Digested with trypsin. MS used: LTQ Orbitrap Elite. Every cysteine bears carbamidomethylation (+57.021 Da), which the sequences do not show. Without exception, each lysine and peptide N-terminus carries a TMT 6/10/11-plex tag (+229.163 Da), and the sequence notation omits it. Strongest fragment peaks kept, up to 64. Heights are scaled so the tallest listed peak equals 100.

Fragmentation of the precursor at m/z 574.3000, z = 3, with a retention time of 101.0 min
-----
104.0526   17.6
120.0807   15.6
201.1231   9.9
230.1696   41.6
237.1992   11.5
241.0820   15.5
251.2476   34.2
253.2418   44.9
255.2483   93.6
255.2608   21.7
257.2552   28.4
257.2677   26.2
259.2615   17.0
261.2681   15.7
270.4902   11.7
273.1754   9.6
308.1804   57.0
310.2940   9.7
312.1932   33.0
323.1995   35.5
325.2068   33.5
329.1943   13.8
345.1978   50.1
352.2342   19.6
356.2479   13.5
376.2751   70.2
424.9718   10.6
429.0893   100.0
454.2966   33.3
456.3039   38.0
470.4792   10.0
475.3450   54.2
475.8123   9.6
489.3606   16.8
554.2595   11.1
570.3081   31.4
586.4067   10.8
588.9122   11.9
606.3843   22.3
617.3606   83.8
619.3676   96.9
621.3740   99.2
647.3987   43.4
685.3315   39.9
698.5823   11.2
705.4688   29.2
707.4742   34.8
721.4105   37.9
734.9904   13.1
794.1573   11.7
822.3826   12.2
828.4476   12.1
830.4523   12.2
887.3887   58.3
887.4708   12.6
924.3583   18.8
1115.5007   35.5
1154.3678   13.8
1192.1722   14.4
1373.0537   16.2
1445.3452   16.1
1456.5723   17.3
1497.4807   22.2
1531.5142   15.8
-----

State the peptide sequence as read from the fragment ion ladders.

The precursor is at m/z 574.3000, its charge is 3+, and its neutral mass is 1719.878 Da.

y series | from C-terminus | start H2O + H+ (19.018):
y1 376.2751: +357.2573 = K(+229.16)
y2 475.3450: +99.0699 = V
y3 606.3843: +131.0393 = M
y4 721.4105: +115.0262 = D
From the end of the y ladder to the whole peptide (MH+): 999.47 = a stretch of undetermined residues

Series: b; read from: N-terminus; start: a proton (1.007):
b1 345.1978: +344.1905 = D with the terminal +229.16
b3 570.3081: +225.1103 = a gap, perhaps P + Q
b4 685.3315: +115.0234 = D
b6 887.3887: +202.0572 = a gap, perhaps D + S
b8 1115.5007: +228.1120 = a gap, perhaps D + L/I, or E + V, or M + P
Subtracting water and the last b ion from MH+: 587.37 = a stretch of undetermined residues

Joining the ladders at b 887.3887 and y 721.4105: 113.09 = L/I

So far the sequence reads D(225.1103 Da)D(202.0572 Da)LDMVK, with masses in place of the unread parts. L = Leu or Ile.

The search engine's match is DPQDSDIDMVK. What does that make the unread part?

The gap of 225.1103 is PQ, calculated 225.111.
The gap of 202.0572 is SD, calculated 202.059.
Calculated mass 1719.875 Da; observed 1719.878 Da.

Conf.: 0.99
Fragment ions:
Imm-M: 104.05
whole tag: 230.17
b1: 345.20
y1: 376.28
y2: 475.35
b3: 570.31
y3: 606.38
b4: 685.33
y4: 721.41
b6: 887.39
b8: 1115.50